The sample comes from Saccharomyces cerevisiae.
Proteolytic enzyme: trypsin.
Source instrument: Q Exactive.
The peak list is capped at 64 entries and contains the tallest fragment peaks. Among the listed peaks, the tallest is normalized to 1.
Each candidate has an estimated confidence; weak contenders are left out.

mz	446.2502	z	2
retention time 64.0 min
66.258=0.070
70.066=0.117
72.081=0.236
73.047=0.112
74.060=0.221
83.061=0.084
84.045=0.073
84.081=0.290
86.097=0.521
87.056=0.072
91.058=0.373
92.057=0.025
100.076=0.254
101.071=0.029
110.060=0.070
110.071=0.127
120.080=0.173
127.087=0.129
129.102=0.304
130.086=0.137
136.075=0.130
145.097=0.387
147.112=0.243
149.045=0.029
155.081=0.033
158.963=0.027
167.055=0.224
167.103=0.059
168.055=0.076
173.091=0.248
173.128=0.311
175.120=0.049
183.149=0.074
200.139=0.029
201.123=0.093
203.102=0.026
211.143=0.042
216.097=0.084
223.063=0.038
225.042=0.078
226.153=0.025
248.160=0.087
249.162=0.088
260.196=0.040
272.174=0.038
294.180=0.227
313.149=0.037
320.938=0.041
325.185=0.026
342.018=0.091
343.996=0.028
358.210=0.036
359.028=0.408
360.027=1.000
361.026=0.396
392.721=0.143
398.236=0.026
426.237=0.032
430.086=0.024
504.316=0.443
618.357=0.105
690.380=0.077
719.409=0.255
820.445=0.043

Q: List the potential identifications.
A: ATTNPIFK [very high, 99%]

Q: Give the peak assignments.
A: imm(L/I) at 86.10 | y4+ at 504.32 | a2+ at 145.10 | y1-H2O+ at 129.10 | imm(K-NH3) at 84.08 | y6+ at 719.41 | b2+ at 173.09 | y1+ at 147.11 | y2+ at 294.18 | imm(T) at 74.06 | imm(F) at 120.08 | y1-NH3+ at 130.09 | imm(P) at 70.07 | y5+ at 618.36 | imm(N) at 87.06 | y7+ at 820.45 | int TNP at 313.15 | int PIF at 358.21 | b2-H2O+ at 155.08 | int NPI at 325.19

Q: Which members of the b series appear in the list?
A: b2.

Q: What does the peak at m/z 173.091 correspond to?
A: m/z 173.091 is identified as b2+, representing the first 2 residues (AT), charge 1+.